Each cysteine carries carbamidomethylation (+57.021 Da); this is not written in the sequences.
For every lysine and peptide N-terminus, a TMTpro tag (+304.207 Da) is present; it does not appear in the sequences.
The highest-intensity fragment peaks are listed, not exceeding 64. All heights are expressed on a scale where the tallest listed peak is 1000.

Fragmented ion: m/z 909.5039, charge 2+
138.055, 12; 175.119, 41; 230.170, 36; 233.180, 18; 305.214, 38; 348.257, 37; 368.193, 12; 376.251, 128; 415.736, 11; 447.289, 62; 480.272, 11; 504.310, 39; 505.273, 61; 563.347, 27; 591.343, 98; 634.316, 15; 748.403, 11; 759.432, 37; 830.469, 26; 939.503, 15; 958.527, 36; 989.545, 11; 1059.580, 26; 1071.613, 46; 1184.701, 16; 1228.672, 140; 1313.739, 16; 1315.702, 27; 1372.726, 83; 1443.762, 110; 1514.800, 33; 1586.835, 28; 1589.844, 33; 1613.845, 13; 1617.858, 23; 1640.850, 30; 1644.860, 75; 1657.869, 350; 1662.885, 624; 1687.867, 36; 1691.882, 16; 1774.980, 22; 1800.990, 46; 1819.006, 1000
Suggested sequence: AAGSPAAQLLEQTTR [high, 99%]
Monoisotopic mass: 1816.9968 Da
Matched intensity: 21%
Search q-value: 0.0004
Matched peaks: y1 175.119, whole tag 305.214, a1 348.257, b1 376.251, b2 447.289, b3 504.310, y4 505.273, a4 563.347, b4 591.343, y5 634.316, b6 759.432, b7 830.469, b8 958.527, y9 1059.580, b9 1071.613, b10 1184.701, b11 1313.739

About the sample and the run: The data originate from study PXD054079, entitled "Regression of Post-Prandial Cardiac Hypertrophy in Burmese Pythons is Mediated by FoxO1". In terms of species, the sample is from Python bivittatus. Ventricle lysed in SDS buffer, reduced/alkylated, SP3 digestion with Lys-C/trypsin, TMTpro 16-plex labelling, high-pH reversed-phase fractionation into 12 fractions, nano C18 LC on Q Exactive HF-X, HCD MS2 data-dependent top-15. Conditions of this sample: material: heart ventricle tissue; mixed: pooled feeding timepoints (TMT multiplex). Protein digestion was performed with trypsin. The instrument used was Q Exactive HF-X. The software merged each recognised isotope cluster into one peak at charge 1.